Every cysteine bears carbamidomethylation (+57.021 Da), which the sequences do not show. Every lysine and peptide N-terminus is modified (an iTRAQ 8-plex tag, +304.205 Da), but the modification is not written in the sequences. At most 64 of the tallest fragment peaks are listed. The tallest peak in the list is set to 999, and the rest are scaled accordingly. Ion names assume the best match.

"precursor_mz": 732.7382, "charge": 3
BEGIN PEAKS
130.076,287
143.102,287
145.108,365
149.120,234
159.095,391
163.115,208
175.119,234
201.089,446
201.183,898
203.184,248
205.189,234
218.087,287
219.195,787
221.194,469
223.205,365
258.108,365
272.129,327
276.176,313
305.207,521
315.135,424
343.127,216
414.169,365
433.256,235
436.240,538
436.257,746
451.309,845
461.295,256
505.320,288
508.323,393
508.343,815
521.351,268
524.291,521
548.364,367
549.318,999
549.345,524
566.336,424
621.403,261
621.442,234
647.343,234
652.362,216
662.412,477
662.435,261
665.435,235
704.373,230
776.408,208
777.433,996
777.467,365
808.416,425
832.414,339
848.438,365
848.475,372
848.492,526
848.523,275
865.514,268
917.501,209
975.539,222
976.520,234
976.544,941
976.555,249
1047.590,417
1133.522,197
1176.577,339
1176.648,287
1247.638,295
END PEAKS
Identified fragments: y2 = 508.343, b1 = 436.257, b2 = 549.345, b3 = 662.412, b4 = 777.433, b5 = 848.492, b6 = 976.544, b7 = 1047.590, b8 = 1176.648, b9 = 1247.638, a2 = 521.351, int(DAQ) = 315.135
ID: MLIDAQAEAAEQLGK (prob. 99%)
Elemental formula: C81[13C]14H162N24[15N]2O30S
Theoretical neutral mass: 2195.2081 Da
Mass error: -7.0 ppm
Backbone bonds with an ion: 10 of 14
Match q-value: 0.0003
Protein: Rap1 GTPase-GDP dissociation stimulator 1 (RAP1GDS1, A0ABI7Y9G1)
Residues: 428-442
Taxon: Felis catus
Order not fixed by the main ion series: A10-L13, G14-K15

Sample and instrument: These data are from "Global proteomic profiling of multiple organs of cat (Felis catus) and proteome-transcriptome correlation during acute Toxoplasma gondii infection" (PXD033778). In terms of species, the sample is from Felis catus. Sample details: time: 7 days post-infection. Enzyme: trypsin. The mass spectrometer used for acquisition was TripleTOF 5600.